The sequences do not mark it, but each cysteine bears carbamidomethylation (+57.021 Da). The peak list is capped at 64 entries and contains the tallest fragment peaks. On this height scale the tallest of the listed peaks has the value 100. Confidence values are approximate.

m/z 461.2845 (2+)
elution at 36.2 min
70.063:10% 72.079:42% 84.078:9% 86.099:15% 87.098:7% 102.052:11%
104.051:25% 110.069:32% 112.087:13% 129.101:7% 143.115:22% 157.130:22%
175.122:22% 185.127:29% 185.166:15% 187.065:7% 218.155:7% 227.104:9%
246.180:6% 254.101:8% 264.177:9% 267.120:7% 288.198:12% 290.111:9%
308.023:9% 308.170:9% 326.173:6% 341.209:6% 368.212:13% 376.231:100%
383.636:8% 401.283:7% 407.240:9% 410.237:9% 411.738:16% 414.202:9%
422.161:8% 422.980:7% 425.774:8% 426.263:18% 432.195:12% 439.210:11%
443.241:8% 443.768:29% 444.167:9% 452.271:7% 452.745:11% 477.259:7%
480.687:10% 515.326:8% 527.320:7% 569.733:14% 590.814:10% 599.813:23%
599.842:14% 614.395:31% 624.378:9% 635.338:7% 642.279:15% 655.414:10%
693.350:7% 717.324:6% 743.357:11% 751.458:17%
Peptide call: AVHVNLIR (99%)
Modified residues: none
Elemental formula: C41H72N14O10
Calculated mass: 920.5556 Da
Explained intensity: 39%
Bond coverage: 7 of 7
Order not shown by the fragments: none
Interpreted peaks:
70.063:10%[?] 72.079:42%[immonium V] 84.078:9%[?] 86.099:15%[immonium L/I] 87.098:7%[?] 102.052:11%[?]
104.051:25%[?] 110.069:32%[immonium H] 112.087:13%[immonium R-NH3] 129.101:7%[?] 143.115:22%[a2] 157.130:22%[?]
175.122:22%[y1] 185.127:29%[?] 185.166:15%[?] 187.065:7%[?] 218.155:7%[?] 227.104:9%[?]
246.180:6%[?] 254.101:8%[?] 264.177:9%[?] 267.120:7%[?] 288.198:12%[y2] 290.111:9%[?]
308.023:9%[?] 308.170:9%[b3] 326.173:6%[?] 341.209:6%[?] 368.212:13%[?] 376.231:100%[y6++]
383.636:8%[?] 401.283:7%[y3] 407.240:9%[b4] 410.237:9%[?] 411.738:16%[?] 414.202:9%[?]
422.161:8%[?] 422.980:7%[?] 425.774:8%[y7++] 426.263:18%[?] 432.195:12%[?] 439.210:11%[?]
443.241:8%[?] 443.768:29%[?] 444.167:9%[?] 452.271:7%[?] 452.745:11%[?] 477.259:7%[?]
480.687:10%[?] 515.326:8%[y4] 527.320:7%[?] 569.733:14%[?] 590.814:10%[?] 599.813:23%[?]
599.842:14%[?] 614.395:31%[y5] 624.378:9%[?] 635.338:7%[?] 642.279:15%[?] 655.414:10%[?]
693.350:7%[?] 717.324:6%[?] 743.357:11%[?] 751.458:17%[y6]

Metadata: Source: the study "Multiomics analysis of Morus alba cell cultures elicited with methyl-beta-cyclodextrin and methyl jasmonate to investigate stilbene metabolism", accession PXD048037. Sample origin: Morus alba. Experimental condition: material: suspension culture cells; extract: total protein, phenol extraction, tryptic digest. The digestion used trypsin. Mass spectrometer 6550 iFunnel Q-TOF LC/MS, fragmentation CID.